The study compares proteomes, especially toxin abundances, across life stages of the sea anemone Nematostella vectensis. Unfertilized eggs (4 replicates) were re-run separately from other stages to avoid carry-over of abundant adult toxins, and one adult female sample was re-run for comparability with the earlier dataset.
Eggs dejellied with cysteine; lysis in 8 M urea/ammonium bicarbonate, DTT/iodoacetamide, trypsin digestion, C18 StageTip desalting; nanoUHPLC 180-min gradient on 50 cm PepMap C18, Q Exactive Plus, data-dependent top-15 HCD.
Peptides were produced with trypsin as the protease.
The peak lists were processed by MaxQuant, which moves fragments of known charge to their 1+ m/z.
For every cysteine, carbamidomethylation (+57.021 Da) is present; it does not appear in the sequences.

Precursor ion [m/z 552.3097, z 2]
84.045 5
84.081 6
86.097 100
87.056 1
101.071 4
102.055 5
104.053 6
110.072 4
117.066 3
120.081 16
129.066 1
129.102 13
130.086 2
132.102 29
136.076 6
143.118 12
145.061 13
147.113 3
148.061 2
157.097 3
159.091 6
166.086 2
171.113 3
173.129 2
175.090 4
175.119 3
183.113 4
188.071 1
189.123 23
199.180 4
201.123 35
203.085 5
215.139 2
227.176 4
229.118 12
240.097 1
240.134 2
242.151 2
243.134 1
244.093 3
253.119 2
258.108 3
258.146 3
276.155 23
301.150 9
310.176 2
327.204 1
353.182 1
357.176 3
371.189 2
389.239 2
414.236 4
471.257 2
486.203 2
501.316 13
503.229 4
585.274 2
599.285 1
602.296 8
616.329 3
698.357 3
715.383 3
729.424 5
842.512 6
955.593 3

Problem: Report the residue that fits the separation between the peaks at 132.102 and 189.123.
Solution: A residue mass of 57.021, that of glycine (G), matches the observed gap of 57.021.

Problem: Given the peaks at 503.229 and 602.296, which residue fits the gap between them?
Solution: Gap 99.067: valine (V), residue mass 99.068.

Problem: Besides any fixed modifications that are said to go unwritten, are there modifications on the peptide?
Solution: Modifications to report: none.

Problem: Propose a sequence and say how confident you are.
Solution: MAVSNVLISGL, 99%

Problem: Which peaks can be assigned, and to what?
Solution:
| m/z | ion |
|---|---|
| 132.102 | y1 |
| 189.123 | y2 |
| 276.155 | y3 |
| 389.239 | y4 |
| 203.085 | b2 |
| 503.229 | b5 |
| 602.296 | b6 |
| 715.383 | b7 |
| 171.113 | y2-H2O |
| 258.146 | y3-H2O |
| 486.203 | b5-NH3 |
| 585.274 | b6-NH3 |
| 698.357 | b7-NH3 |
| 175.090 | a2 |
| 117.066 | internal SG-CO |
| 145.061 | internal SG |
| 173.129 | internal IS-CO |
| 183.113 | internal IS-H2O |
| 199.180 | internal LI-CO |
| 201.123 | internal IS |
| 227.176 | internal LI |
| 301.150 | internal VSN |
| 327.204 | internal NVL |
| 414.236 | internal SNVL |
| 86.097 | Imm-L/I |
| 87.056 | Imm-N |
| 104.053 | Imm-M |

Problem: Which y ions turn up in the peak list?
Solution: y1, y2, y3 and y4.